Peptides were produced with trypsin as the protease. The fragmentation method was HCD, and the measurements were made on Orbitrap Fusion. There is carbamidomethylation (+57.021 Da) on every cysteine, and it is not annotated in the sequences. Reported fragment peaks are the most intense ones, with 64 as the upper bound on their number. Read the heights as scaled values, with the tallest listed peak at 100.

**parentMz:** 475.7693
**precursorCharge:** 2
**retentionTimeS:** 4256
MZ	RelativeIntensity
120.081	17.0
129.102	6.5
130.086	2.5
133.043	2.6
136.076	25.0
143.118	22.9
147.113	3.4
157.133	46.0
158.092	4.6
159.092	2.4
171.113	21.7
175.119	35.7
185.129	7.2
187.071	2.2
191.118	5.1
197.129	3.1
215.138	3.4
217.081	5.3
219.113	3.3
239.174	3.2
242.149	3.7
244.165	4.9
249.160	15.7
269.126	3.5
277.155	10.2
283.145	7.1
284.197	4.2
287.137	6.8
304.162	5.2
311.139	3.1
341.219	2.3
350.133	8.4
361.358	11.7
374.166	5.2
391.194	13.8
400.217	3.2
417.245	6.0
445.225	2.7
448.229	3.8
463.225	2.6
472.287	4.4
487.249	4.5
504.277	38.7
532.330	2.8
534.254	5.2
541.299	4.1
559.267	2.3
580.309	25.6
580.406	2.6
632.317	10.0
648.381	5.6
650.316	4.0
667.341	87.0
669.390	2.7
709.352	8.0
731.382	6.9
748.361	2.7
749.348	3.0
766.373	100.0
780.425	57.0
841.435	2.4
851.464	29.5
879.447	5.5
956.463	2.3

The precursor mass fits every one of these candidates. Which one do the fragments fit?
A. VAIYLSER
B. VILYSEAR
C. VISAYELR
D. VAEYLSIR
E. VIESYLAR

Candidate A.

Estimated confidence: 0.99
Fragment matches: 136.076 [immonium Y]; 143.118 [a2]; 158.092 [y1-NH3]; 171.113 [b2]; 175.119 [y1]; 217.081 [internal SE]; 249.160 [internal IY-CO]; 277.155 [internal IY]; 284.197 [b3]; 287.137 [y2-NH3]; 304.162 [y2]; 374.166 [y3-NH3]; 391.194 [y3]; 487.249 [y4-NH3]; 504.277 [y4]; 650.316 [y5-NH3]; 667.341 [y5]; 780.425 [y6]; 851.464 [y7]
Looks chimeric with: ALGEYLER (2+, m/z 475.75): 185.129 [b2]; 242.149 [b3]; 417.245 [y3]; 534.254 [b5]; 580.309 [y4]; 709.352 [y5]; 766.373 [y6]